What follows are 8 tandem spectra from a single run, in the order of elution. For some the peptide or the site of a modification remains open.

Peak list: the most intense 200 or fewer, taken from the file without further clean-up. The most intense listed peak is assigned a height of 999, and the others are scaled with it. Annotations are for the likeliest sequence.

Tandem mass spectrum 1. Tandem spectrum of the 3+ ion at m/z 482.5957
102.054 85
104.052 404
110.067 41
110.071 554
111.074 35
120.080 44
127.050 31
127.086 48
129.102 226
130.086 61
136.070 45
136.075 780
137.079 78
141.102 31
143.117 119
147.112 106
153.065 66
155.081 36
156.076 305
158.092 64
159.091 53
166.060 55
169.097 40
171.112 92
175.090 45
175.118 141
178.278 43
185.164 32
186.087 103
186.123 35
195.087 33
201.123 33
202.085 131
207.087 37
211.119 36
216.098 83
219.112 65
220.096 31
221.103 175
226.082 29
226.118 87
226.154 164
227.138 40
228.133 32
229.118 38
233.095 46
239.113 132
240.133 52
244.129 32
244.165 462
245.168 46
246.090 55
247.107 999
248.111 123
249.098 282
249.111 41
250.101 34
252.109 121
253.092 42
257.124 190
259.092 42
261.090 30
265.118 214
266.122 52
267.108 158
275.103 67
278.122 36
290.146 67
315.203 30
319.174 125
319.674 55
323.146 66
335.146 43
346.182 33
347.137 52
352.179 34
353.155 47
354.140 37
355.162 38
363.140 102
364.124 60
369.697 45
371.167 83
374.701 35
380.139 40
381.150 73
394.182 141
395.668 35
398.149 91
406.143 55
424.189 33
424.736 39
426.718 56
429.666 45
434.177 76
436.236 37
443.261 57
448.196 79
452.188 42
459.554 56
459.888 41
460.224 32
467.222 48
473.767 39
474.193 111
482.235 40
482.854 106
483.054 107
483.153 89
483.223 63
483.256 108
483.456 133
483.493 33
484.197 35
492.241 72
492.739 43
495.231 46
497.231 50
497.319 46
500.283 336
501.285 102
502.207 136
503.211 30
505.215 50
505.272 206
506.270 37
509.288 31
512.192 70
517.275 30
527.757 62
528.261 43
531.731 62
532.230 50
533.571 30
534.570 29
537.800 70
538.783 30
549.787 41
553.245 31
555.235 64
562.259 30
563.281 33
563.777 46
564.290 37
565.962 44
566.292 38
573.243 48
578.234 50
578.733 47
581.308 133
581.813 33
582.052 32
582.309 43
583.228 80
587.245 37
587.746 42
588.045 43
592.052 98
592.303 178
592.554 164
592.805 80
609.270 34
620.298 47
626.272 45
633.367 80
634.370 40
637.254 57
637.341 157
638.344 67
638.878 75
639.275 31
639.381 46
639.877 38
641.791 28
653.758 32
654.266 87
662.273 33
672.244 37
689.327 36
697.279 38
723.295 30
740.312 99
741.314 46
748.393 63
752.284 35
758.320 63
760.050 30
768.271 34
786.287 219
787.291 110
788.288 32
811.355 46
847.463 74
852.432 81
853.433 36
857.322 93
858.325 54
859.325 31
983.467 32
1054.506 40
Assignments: 175.118 y1+, 505.272 y5+, 633.367 y6+, 748.393 y7+, 374.701 y7++, 847.463 y8+, 473.767 y9++, 509.288 y10++, 537.800 y11++, 581.308 y12++, 186.087 b2+, 500.283 y10-H2O++, 355.162 b4-NH3+, 158.092 a2+, 581.813 y12++ isotope, 582.309 y12++ 2nd isotope, 634.370 y6+ isotope
What it could be:
1) QGVSGAVVDKGSVSR (highly likely)
PTMs: none
Theoretical neutral mass: 1444.7634 Da
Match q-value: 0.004

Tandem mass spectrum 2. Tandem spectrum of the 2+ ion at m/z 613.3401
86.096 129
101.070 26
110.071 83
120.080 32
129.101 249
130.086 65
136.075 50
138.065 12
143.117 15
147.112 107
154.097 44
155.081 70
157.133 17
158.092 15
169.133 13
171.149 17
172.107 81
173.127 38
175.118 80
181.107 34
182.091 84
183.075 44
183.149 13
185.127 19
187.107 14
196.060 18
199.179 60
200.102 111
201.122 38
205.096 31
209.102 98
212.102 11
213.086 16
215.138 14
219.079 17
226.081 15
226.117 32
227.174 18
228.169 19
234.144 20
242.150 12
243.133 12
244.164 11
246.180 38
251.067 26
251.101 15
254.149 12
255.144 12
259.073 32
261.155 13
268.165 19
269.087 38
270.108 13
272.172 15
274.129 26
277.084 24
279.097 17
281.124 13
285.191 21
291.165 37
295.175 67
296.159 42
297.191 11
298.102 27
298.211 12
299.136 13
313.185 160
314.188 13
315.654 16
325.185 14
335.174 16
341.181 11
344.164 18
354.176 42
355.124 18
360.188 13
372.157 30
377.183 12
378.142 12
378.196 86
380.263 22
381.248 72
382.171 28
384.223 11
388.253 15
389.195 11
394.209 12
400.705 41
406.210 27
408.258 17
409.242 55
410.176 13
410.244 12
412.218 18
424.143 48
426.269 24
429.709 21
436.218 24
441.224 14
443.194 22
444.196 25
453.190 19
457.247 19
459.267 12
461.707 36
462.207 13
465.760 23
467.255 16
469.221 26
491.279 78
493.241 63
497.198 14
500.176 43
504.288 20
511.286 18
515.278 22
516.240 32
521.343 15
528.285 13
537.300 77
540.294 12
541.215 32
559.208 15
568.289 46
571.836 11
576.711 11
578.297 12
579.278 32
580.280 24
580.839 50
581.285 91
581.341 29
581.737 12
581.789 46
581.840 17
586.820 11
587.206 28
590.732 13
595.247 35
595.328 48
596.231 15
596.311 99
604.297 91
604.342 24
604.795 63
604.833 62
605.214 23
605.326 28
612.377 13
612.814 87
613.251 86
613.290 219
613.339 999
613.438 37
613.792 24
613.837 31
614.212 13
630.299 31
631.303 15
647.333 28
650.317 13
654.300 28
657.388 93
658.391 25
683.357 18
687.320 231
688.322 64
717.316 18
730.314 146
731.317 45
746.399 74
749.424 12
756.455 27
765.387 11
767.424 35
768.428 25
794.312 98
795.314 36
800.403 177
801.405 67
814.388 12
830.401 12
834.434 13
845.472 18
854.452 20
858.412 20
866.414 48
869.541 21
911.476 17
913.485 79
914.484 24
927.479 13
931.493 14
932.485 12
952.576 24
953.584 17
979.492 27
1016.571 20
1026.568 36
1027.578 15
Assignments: 147.112 y1+, 246.180 y2+, 657.388 y7+, 756.455 y8+, 869.541 y9+, 1016.571 y10+, 209.102 b2+, 469.221 b4+, 568.289 b5+, 866.414 b9+, 979.492 b10+, 129.101 y1-H2O+, 130.086 y1-NH3+, 228.169 y2-H2O+, 426.269 y9-H2O++, 952.576 y10-CH4SO+, 504.288 b5-CH4SO+, 647.333 b6-H2O+, 181.107 a2+, 441.224 a4+, 540.294 a5+, 580.839 precursor-CH4SO++, 86.096 imm L/I, 110.071 imm H, 581.341 precursor-CH4SO++ isotope, 581.840 precursor-CH4SO++ 2nd isotope, 658.391 y7+ isotope, 953.584 y10-CH4SO+ isotope
What it could be:
1) HAM[Oxidation]IVPGSGLVK as its M+1 isotope (highly likely)
PTMs: oxidation on M3
Theoretical neutral mass: 1223.6696 Da
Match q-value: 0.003

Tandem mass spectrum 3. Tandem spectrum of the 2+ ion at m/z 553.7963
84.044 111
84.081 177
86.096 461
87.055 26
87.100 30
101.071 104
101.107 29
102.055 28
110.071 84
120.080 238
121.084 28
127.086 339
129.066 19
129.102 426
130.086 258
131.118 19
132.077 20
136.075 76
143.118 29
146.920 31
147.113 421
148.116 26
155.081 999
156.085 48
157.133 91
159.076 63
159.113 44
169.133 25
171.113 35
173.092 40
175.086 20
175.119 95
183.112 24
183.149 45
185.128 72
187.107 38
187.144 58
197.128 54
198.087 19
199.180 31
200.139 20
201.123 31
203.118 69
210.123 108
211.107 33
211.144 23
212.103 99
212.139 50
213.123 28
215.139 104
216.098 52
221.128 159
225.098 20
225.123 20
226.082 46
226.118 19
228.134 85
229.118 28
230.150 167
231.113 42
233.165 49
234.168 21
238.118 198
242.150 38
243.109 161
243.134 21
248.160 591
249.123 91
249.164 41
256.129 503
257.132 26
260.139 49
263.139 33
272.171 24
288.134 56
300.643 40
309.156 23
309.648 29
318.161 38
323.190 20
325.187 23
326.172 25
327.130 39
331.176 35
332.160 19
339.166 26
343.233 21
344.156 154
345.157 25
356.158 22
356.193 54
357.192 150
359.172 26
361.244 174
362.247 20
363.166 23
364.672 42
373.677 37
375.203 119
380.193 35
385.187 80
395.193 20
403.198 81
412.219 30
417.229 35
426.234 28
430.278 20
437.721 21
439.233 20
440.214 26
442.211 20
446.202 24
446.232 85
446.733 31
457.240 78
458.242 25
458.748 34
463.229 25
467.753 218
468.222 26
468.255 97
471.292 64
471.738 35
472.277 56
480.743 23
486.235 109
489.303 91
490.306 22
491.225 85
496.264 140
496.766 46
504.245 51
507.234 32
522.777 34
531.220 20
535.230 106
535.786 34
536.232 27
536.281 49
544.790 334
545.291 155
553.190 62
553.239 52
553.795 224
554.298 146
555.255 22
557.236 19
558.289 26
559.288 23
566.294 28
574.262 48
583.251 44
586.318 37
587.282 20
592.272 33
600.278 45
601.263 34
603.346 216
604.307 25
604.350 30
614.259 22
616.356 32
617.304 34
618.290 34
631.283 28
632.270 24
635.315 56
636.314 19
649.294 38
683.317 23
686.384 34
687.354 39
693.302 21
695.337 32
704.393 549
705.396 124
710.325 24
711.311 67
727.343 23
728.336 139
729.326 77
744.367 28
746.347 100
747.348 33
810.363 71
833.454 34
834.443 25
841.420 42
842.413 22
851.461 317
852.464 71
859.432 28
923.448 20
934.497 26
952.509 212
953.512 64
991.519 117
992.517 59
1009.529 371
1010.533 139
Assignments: 147.113 y1+, 248.160 y2+, 361.244 y3+, 489.303 y4+, 603.346 y5+, 704.393 y6+, 851.461 y7+, 426.234 y7++, 952.509 y8+, 1009.529 y9+, 155.081 b2+, 256.129 b3+, 403.198 b4+, 504.245 b5+, 618.290 b6+, 746.347 b7+, 859.432 b8+, 129.102 y1-H2O+, 130.086 y1-NH3+, 230.150 y2-H2O+, 343.233 y3-H2O+, 471.292 y4-H2O+, 472.277 y4-NH3+, 586.318 y5-NH3+, 686.384 y6-H2O+, 833.454 y7-H2O+, 834.443 y7-NH3+, 417.229 y7-H2O++, 934.497 y8-H2O+, 467.753 y8-H2O++, 991.519 y9-H2O+, 496.264 y9-H2O++, 238.118 b3-H2O+, 385.187 b4-H2O+, 486.235 b5-H2O+, 600.278 b6-H2O+, 601.263 b6-NH3+, 728.336 b7-H2O+, 729.326 b7-NH3+, 841.420 b8-H2O+, 127.086 a2+, 228.134 a3+, 375.203 a4+, 544.790 precursor-H2O++, 553.795 precursor++, 159.076 internal GT, 187.144 internal IT-CO, 197.128 internal IT-H2O, 198.087 internal TN-H2O, 215.139 internal IT, 216.098 internal TN, 221.128 internal TF-CO, 231.113 internal TF-H2O, 242.150 internal QI, 243.109 internal NQ, 249.123 internal TF, 344.156 internal TNQ, 345.157 internal FTN-H2O, 356.193 internal NQI, 363.166 internal FTN, 457.240 internal TNQI, 491.225 internal FTNQ, 84.044 imm Q-NH3, 84.081 imm K-NH3, 86.096 imm L/I, 87.055 imm N, 101.071 imm Q, 101.107 imm K, 120.080 imm F, 87.100 imm L/I isotope, 121.084 imm F isotope, 148.116 y1+ isotope, 156.085 b2+ isotope, 249.164 y2+ isotope, 257.132 b3+ isotope, 362.247 y3+ isotope, 458.242 internal TNQI isotope, 468.255 y8-H2O++ isotope, 490.306 y4+ isotope, 496.766 y9-H2O++ isotope, 545.291 precursor-H2O++ isotope, 554.298 precursor++ isotope, 604.350 y5+ isotope, 705.396 y6+ isotope, 747.348 b7+ isotope, 852.464 y7+ isotope, 953.512 y8+ isotope, 992.517 y9-H2O+ isotope, 1010.533 y9+ isotope
What it could be:
1) PGTFTNQITK (almost certain)
PTMs: none
Theoretical neutral mass: 1105.5768 Da
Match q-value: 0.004

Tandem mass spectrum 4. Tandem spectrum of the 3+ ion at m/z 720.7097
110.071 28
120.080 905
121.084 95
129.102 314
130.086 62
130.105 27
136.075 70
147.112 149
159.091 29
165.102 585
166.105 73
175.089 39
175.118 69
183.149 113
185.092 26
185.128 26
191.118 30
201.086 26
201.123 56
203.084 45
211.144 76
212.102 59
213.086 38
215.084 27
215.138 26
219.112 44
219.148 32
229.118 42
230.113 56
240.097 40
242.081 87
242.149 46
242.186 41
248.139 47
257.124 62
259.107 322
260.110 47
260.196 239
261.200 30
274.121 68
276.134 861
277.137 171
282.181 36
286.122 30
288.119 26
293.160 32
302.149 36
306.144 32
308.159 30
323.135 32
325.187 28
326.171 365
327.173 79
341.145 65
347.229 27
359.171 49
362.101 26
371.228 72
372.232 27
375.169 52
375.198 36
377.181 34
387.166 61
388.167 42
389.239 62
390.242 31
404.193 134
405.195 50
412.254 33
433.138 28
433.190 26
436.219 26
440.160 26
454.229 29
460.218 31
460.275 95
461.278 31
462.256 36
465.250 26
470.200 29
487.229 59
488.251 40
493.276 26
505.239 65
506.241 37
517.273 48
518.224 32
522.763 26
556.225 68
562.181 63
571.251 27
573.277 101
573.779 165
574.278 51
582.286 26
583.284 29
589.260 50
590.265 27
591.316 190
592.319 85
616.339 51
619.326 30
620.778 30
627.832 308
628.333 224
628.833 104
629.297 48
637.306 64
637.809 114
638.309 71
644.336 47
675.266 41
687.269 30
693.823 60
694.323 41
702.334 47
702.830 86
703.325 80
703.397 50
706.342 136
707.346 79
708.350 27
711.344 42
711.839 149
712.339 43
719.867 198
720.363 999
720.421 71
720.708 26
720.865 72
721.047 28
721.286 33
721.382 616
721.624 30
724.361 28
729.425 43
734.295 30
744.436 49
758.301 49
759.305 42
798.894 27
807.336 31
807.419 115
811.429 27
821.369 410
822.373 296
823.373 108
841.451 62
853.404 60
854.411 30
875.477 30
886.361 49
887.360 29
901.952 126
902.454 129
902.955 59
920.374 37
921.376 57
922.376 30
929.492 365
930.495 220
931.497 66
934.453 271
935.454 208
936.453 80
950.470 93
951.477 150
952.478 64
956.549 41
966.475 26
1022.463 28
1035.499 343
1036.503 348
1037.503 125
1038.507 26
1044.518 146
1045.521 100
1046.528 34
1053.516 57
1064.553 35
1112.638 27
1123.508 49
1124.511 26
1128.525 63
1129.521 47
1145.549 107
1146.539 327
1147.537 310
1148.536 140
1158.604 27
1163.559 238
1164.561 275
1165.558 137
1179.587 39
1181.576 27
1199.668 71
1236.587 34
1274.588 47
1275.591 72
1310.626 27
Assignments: 147.112 y1+, 260.196 y2+, 347.229 y3+, 462.256 y4+, 807.336 y7+, 1022.463 y9+, 1123.508 y10+, 1236.587 y11+, 901.952 y16++, 644.336 y17+++, 229.118 b2+, 129.102 y1-H2O+, 130.086 y1-NH3+, 242.186 y2-H2O+, 201.123 a2+, 130.105 y1-H2O+ isotope, 261.200 y2+ isotope, 902.454 y16++ isotope, 902.955 y16++ 2nd isotope, 1124.511 y10+ isotope
What it could be:
1) DLKPENILLTSKDDDDSIK as its M+1 isotope (about even)

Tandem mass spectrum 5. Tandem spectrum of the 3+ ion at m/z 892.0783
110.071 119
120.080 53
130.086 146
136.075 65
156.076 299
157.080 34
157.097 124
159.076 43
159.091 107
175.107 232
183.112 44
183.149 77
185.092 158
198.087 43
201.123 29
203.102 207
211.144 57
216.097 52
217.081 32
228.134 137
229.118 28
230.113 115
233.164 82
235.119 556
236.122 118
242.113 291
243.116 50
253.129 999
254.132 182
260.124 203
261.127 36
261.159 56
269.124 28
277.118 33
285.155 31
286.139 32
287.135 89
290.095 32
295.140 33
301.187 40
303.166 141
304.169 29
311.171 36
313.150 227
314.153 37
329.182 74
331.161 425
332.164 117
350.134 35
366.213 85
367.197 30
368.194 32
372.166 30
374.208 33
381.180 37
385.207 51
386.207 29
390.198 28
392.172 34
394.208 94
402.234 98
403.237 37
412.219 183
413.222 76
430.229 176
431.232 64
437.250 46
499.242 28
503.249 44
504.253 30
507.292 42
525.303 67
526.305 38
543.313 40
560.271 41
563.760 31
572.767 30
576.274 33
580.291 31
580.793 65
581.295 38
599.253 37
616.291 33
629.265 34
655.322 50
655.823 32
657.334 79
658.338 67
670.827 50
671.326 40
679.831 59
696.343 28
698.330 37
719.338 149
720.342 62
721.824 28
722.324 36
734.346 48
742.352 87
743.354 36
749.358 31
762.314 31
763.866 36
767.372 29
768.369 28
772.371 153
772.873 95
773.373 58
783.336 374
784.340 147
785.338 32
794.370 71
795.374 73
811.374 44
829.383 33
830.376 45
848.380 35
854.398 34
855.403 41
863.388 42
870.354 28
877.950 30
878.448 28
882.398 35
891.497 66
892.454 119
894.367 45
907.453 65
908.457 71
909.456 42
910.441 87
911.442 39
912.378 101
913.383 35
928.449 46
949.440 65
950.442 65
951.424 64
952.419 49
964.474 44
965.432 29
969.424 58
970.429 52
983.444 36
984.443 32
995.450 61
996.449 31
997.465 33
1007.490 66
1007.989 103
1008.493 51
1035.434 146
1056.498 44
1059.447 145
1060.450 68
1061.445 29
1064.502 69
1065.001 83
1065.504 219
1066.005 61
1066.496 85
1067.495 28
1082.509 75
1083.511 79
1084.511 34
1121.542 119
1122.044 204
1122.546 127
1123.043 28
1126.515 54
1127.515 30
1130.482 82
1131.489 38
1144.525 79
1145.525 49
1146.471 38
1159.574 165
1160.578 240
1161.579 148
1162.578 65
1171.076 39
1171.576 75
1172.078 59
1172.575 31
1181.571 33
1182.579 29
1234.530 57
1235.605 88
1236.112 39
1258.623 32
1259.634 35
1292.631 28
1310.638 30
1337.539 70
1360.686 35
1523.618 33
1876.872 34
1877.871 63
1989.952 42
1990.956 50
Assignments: 381.180 y3+, 599.253 y5+, 783.336 y7+, 392.172 y7++, 912.378 y8+, 1059.447 y9+, 1130.482 y10+, 372.166 b3+, 629.265 b5+, 742.352 b6+, 829.383 b7+, 928.449 b8+, 1144.525 b10+, 572.767 b10++, 679.831 b12++, 772.371 b14++, 130.086 y1-NH3+, 719.338 y7-CH4SO+, 848.380 y8-CH4SO+, 894.367 y8-H2O+, 995.450 y9-CH4SO+, 811.374 b7-H2O+, 910.441 b8-H2O+, 997.465 b9-H2O+, 499.242 b9-H2O++, 1126.515 b10-H2O+, 563.760 b10-H2O++, 670.827 b12-H2O++, 763.866 b14-NH3++, 110.071 imm H, 120.080 imm F, 136.075 imm Y, 671.326 b12-H2O++ isotope, 720.342 y7-CH4SO+ isotope, 743.354 b6+ isotope, 772.873 b14++ isotope, 773.373 b14++ 2nd isotope, 784.340 y7+ isotope, 785.338 y7+ 2nd isotope, 911.442 b8-H2O+ isotope, 913.383 y8+ isotope, 996.449 y9-CH4SO+ isotope, 1060.450 y9+ isotope, 1061.445 y9+ 2nd isotope, 1127.515 b10-H2O+ isotope, 1131.489 y10+ isotope, 1145.525 b10+ isotope
What it could be:
1) AYHEQLSVSEITNAAFEPSSMM[Oxidation]SK as its M+1 isotope (more likely than not)
2) AYHEQLSVSEITNAAFEPSSM[Oxidation]MSK as its M+1 isotope (less likely)
The peaks do not settle the modification site.

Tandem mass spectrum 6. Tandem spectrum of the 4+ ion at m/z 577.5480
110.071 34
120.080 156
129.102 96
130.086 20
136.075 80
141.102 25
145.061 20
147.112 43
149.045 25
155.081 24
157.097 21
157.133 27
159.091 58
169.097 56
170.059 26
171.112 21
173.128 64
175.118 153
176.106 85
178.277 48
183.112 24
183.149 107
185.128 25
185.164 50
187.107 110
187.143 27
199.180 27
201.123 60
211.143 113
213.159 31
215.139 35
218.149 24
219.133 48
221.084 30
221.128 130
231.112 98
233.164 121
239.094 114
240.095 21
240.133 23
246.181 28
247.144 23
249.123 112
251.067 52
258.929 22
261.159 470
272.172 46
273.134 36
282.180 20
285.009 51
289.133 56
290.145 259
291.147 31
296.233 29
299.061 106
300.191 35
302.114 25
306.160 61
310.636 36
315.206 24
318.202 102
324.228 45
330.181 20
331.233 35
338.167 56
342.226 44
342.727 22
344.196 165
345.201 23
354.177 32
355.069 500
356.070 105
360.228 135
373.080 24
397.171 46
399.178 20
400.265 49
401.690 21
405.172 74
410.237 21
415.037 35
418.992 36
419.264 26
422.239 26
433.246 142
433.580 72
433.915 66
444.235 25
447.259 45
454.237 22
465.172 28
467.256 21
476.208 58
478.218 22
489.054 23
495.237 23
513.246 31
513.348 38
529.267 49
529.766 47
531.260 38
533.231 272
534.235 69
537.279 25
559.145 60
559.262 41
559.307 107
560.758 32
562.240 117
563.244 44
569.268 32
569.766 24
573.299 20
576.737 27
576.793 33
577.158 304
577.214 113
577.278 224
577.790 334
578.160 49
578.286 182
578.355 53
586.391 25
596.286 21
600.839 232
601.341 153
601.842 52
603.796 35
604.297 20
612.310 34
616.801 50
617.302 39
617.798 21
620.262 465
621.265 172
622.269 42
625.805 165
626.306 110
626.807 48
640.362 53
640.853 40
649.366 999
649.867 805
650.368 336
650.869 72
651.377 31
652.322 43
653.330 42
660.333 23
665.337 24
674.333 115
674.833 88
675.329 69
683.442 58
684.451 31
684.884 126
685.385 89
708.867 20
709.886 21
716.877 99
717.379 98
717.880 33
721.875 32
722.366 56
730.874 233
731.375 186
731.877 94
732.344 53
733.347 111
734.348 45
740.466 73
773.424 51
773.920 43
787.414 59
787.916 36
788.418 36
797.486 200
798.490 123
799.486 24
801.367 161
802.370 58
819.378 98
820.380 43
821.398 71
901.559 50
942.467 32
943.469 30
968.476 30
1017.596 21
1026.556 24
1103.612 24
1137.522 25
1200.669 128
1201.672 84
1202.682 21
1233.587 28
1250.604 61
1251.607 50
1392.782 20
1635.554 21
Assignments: 175.118 y1+, 290.145 y2+, 405.172 y3+, 476.208 y4+, 533.231 y5+, 620.262 y6+, 310.636 y6++, 733.347 y7+, 157.097 b2+, 1137.522 b10+, 569.268 b10++, 1250.604 b11+, 625.805 b11++, 674.333 b12++, 730.874 b13++, 787.414 b14++, 1233.587 b11-NH3+, 616.801 b11-H2O++, 721.875 b13-H2O++, 722.366 b13-NH3++, 129.102 a2+, 324.228 internal LPL, 110.071 imm H, 120.080 imm F, 159.091 imm W, 291.147 y2+ isotope, 534.235 y5+ isotope, 569.766 b10++ isotope, 617.302 b11-H2O++ isotope, 617.798 b11-H2O++ 2nd isotope, 621.265 y6+ isotope, 622.269 y6+ 2nd isotope, 626.306 b11++ isotope, 626.807 b11++ 2nd isotope, 674.833 b12++ isotope, 675.329 b12++ 2nd isotope, 731.375 b13++ isotope, 731.877 b13++ 2nd isotope, 734.348 y7+ isotope, 787.916 b14++ isotope, 788.418 b14++ 2nd isotope, 1251.607 b11+ isotope
What it could be:
1) GVNWASFHHTLPLIISGADDR as its M+1 isotope (almost certain)
PTMs: none
Theoretical neutral mass: 2305.1604 Da
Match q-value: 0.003

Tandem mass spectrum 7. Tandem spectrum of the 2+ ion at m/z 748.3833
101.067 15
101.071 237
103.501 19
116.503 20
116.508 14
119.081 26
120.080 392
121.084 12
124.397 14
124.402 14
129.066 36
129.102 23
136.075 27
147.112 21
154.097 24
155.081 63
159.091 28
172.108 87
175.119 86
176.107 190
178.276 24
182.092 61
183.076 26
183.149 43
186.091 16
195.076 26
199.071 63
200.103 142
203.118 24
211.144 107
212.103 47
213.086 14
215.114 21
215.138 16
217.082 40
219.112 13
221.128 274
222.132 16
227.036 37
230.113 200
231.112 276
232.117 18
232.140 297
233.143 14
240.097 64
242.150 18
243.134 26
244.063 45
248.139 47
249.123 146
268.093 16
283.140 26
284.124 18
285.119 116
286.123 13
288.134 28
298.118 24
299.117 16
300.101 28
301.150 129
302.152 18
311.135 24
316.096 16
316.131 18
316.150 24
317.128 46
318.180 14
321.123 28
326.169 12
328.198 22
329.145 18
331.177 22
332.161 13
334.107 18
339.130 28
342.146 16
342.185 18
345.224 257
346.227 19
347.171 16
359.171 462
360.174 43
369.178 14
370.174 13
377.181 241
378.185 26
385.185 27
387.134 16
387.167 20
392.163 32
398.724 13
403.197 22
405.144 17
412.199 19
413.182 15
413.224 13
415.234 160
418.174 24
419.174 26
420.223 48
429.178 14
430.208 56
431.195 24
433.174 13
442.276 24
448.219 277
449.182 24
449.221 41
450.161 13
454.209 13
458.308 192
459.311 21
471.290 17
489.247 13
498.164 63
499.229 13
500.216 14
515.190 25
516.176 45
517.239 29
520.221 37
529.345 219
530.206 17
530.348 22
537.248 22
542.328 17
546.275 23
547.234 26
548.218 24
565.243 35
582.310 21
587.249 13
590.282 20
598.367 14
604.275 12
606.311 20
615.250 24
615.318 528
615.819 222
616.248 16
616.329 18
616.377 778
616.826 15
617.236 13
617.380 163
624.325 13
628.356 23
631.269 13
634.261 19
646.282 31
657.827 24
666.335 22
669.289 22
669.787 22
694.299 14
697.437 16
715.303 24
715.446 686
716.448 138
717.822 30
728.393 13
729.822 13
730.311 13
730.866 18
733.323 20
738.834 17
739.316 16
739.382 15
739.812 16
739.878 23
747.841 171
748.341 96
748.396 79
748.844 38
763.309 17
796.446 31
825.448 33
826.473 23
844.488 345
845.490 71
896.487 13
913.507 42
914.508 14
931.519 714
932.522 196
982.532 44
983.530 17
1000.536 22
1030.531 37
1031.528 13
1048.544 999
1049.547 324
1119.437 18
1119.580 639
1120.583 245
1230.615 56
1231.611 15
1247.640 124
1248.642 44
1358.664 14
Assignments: no assignments
What it could be: unknown

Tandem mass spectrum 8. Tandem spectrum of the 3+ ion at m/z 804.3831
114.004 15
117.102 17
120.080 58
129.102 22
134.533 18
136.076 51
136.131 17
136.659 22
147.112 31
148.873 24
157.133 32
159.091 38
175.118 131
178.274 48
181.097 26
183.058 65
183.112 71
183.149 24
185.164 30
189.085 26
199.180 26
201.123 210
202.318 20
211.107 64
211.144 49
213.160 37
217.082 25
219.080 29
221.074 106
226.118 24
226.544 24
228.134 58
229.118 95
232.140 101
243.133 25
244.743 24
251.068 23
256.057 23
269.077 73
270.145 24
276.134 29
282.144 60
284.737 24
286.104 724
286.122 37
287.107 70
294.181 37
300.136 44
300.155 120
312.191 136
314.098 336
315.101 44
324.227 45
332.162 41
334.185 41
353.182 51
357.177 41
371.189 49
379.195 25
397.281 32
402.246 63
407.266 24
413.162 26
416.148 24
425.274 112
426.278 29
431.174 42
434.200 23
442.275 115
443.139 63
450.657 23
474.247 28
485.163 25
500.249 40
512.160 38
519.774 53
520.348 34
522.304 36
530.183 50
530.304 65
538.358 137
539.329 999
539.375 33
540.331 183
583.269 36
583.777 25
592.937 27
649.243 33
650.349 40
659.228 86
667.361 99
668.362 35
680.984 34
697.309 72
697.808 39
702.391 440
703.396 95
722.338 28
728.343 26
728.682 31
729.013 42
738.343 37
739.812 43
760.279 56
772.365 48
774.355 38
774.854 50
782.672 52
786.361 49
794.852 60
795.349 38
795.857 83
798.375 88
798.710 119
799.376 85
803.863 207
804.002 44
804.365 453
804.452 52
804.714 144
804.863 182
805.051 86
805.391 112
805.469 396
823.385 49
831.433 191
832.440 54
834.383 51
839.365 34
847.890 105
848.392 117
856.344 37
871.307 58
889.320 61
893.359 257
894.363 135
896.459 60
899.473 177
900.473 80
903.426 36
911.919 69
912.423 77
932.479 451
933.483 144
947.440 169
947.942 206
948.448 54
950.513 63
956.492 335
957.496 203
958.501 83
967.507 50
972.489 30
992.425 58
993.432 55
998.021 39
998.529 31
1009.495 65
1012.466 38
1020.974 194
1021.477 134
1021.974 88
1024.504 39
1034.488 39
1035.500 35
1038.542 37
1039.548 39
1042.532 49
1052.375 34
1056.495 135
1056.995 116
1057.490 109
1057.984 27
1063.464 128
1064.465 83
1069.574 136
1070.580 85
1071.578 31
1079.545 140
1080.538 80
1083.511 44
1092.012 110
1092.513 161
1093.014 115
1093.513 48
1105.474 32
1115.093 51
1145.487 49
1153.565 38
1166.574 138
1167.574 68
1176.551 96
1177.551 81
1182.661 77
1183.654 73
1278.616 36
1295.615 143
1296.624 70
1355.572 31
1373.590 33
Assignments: 175.118 y1+, 402.246 y3+, 530.304 y4+, 667.361 y5+, 334.185 y5++, 896.459 y7+, 967.507 y8+, 1038.542 y9+, 519.774 y9++, 1153.565 y10+, 774.355 y14++, 847.890 y15++, 911.919 y16++, 947.440 y17++, 1020.974 y18++, 1056.495 y19++, 1092.012 y20++, 728.343 y20+++, 229.118 b2+, 300.155 b3+, 371.189 b4+, 1145.487 b11+, 1373.590 b13+, 1012.466 y18-NH3++, 211.107 b2-H2O+, 282.144 b3-H2O+, 353.182 b4-H2O+, 500.249 b5-H2O+, 903.426 b9-H2O+, 1355.572 b13-H2O+, 201.123 a2+, 798.375 precursor-H2O+++, 120.080 imm F, 668.362 y5+ isotope, 728.682 y20+++ isotope, 729.013 y20+++ 2nd isotope, 774.854 y14++ isotope, 798.710 precursor-H2O+++ isotope, 848.392 y15++ isotope, 912.423 y16++ isotope, 947.942 y17++ isotope, 948.448 y17++ 2nd isotope, 1021.477 y18++ isotope, 1021.974 y18++ 2nd isotope, 1039.548 y9+ isotope, 1056.995 y19++ isotope, 1057.490 y19++ 2nd isotope, 1057.984 y19++ 3rd isotope, 1092.513 y20++ isotope, 1093.014 y20++ 2nd isotope, 1093.513 y20++ 3rd isotope
What it could be:
1) EVAAFAQFGSDLDAATQHQLNR, carrying a sodium ion in place of a proton (+21.982 Da) at an undetermined site (highly likely)

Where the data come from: The study asks whether two mirusvirus-like genomic elements in the marine protist Aurantiochytrium limacinum, an episome (AurliV-1) and a chromosomal integrant (AurliV-2), are expressed and produce virions. Proteomes of cells grown in standard medium and under starvation were compared by label-free DDA and DIA LC-MS/MS to detect and quantify viral proteins. Cell pellets lysed in NP-40/deoxycholate buffer, benzonase-treated, SDS/DTT denatured, alkylated, bead-based (SP3-like) cleanup, trypsin/Lys-C digestion, SPE desalting; nanoLC C18 on Orbitrap Fusion Lumos, DDA or DIA with three gas-phase m/z range injections. Conditions of this sample: organism: Aurantiochytrium limacinum; strain: ATCC MYA-1381. enzyme=trypsin. Setup: Orbitrap Fusion Lumos, HCD.